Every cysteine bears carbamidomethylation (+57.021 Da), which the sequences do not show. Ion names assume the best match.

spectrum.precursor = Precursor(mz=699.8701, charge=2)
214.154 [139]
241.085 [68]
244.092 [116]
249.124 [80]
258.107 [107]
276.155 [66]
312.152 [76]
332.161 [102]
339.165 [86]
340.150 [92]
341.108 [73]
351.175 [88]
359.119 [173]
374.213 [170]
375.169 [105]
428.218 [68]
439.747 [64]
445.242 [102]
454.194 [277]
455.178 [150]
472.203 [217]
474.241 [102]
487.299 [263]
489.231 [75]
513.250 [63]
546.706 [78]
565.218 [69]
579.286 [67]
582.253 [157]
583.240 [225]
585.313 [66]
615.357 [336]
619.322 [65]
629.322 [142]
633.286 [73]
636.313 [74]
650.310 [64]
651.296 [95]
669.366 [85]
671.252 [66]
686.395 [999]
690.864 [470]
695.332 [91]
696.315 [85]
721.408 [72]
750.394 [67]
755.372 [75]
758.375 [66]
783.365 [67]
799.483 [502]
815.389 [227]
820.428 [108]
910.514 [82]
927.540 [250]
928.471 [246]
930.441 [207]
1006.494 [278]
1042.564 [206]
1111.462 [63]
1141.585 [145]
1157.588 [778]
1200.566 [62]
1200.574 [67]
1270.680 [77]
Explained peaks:
- 374.21: y3 +QAR
- 487.30: y4 +L
- 615.36: y5 +Q
- 686.40: y6 +A
- 799.48: y7 +I
- 927.54: y8 +Q
- 1042.56: y9 +D
- 1157.59: y10 +D
- 1270.68: y11 +I
- 472.20: b4
- 669.37: y6-NH3
- 910.51: y8-NH3
- 339.17: b3-H2O
- 340.15: b3-NH3
- 454.19: b4-H2O
- 455.18: b4-NH3
- 582.25: b5-H2O
- 583.24: b5-NH3
- 695.33: b6-H2O
- 696.32: b6-NH3
- 214.15: a2
- 690.86: precursor-H2O²⁺
- 244.09: int(DQ)
- 359.12: int(DDQ)
First choice: QIDDQIAQLQAR
Confidence in the match: 0.99
Molecular formula: C58H99N19O21; Calculated monoisotopic mass: 1397.7263 Da; Error: -0.5 ppm; Residues the ladder does not order: Q10-R12

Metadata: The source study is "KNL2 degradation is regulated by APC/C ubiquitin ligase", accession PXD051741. Organism(s): Arabidopsis thaliana. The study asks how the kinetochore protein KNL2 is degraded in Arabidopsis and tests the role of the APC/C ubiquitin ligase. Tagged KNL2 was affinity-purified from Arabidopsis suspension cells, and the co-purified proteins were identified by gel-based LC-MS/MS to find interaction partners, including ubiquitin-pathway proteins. Conditions of this sample: extract: IgG bead affinity purification, in-gel tryptic digest. Peptides were generated by digestion with trypsin. The mass spectrometer was maXis.